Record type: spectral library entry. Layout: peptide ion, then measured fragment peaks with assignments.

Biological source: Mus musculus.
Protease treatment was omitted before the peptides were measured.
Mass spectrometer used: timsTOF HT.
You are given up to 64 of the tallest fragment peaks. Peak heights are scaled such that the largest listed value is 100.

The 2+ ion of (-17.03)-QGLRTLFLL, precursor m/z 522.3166
912.531 [31] <b8>
884.538 [24] <a8>
799.448 [100] <b7>
771.453 [33] <a7>
755.459 [2]
652.379 [57] <b6>
651.393 [3]
636.385 [1]
624.384 [11] <a6>
617.341 [1]
608.352 [3]
580.358 [1]
539.296 [21] <b5>
511.300 [3] <a5>
504.257 [2]
438.247 [9] <b4>
410.252 [2] <a4>
312.692 [2]
261.155 [2]
245.184 [5] <y2>
233.163 [2]
Est. probability: 0.99

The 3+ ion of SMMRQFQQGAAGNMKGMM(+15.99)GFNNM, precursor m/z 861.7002
1236.569 [9] <b11>
1220.471 [9]
1218.994 [12]
1218.009 [42]
1161.008 [25]
1160.489 [28] <b21^2>
1103.985 [18]
1103.469 [57] <b20^2>
1029.938 [13] <b19^2>
1006.455 [9]
1001.424 [31] <b18^2>
928.916 [32]
927.911 [27] <b17^2>
927.896 [10]
909.409 [11] <b7>
877.474 [9]
869.241 [10]
856.377 [15]
856.021 [37] <p-NH3^3>
855.700 [23] <p-H2O^3>
850.352 [12]
840.378 [11]
840.366 [9] <p-CH4SO^3>
839.207 [9]
828.853 [13]
825.335 [9]
824.412 [9]
816.225 [9]
813.346 [45]
812.679 [100]
812.359 [14]
812.342 [40]
812.014 [22]
807.967 [9]
807.327 [25]
807.011 [19]
806.672 [11]
774.879 [16]
773.815 [11] <y15^2>
770.337 [23]
769.331 [9]
729.258 [9] <y6>
702.261 [9]
647.797 [28]
645.761 [9] <y11^2>
643.253 [9]
634.276 [10] <b5>
619.287 [27]
618.780 [22] <b11^2>
583.769 [18]
583.260 [38] <b10^2>
582.232 [30] <y5>
574.747 [12] <b10-NH3^2>
569.266 [22]
565.210 [14] <y5-NH3>
547.746 [19] <b9^2>
534.817 [9]
519.247 [10]
483.721 [10]
378.141 [47] <y3>
361.117 [10] <y3-NH3>
264.100 [23] <y2>
247.071 [14] <y2-NH3>
230.047 [10]
Est. probability: 0.95

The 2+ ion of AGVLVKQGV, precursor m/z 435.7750
799.502 [8] <y8>
782.483 [3] <y8-NH3>
743.474 [3]
742.485 [8] <y7>
742.474 [3]
678.444 [3]
643.437 [5]
643.417 [71] <y6>
643.393 [3]
626.390 [6] <y6-NH3>
625.406 [11]
607.396 [2]
571.263 [2]
568.383 [4] <b6>
531.324 [3]
530.332 [100] <y5>
527.319 [2]
526.338 [12]
514.309 [4]
513.301 [2] <y5-NH3>
470.324 [5]
469.315 [35] <int(LVKQ)>
452.300 [2]
451.303 [11]
440.287 [5] <b5>
431.262 [93] <y4>
426.774 [2] <p-H2O^2>
418.594 [2]
418.264 [2]
414.236 [3] <y4-NH3>
413.248 [5] <y4-H2O>
412.290 [3] <a5>
404.760 [2]
372.243 [4]
370.258 [2]
369.245 [5]
356.230 [24] <int(VKQ)>
342.176 [3]
341.218 [4] <b4>
327.204 [2]
323.207 [3] <b4-H2O>
322.216 [3]
322.209 [2] <y6^2>
314.179 [4]
313.230 [2]
313.220 [4]
303.165 [24] <y3>
293.204 [3]
286.137 [9] <y3-NH3>
285.196 [2]
285.155 [21] <y3-H2O>
283.660 [2]
270.182 [6] <int(GVL)>
268.129 [4]
267.202 [3]
267.180 [2]
242.149 [2]
229.132 [2]
228.167 [3]
228.141 [3]
228.135 [6] <b3>
222.122 [3]
210.163 [2]
205.095 [4]
Est. probability: 0.99

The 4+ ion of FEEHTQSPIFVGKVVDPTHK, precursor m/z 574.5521
1069.491 [8] <b9>
980.549 [20] <y9>
877.474 [10]
859.355 [79] <b7>
841.342 [25] <b7-H2O>
796.442 [22]
795.427 [33] <y7>
772.328 [12] <b6>
763.425 [8]
762.940 [13]
754.317 [8] <b6-H2O>
745.419 [11]
719.414 [42]
717.040 [33] <b19^3>
716.700 [22] <y19^3>
711.703 [11]
711.031 [17]
696.368 [36] <y6>
673.696 [17] <y18^3>
670.898 [9]
668.346 [9]
667.688 [9]
650.309 [8]
644.268 [10] <b5>
637.580 [8]
631.017 [11]
613.845 [97] <y11^2>
597.302 [12] <y5>
569.824 [14]
567.307 [8]
565.234 [13]
554.220 [8]
543.215 [17] <b4>
540.312 [38] <y10^2>
527.706 [9]
523.034 [9]
521.756 [23]
521.255 [8]
491.281 [21]
490.766 [10]
484.778 [9]
482.270 [100] <y4>
480.292 [8]
479.946 [40]
479.627 [8]
479.614 [11] <y13^3>
479.606 [15]
479.203 [8]
478.709 [22] <b8^2>
467.872 [8]
464.720 [8]
464.258 [13] <y4-H2O>
462.270 [19] <y8^2>
446.252 [8]
433.260 [8]
430.183 [19] <b7^2>
421.180 [14] <b7-H2O^2>
421.173 [10]
416.186 [13]
412.661 [9]
407.669 [14]
386.665 [15] <b6^2>
378.162 [11] <a3>
284.167 [14] <y2>
Est. probability: 0.99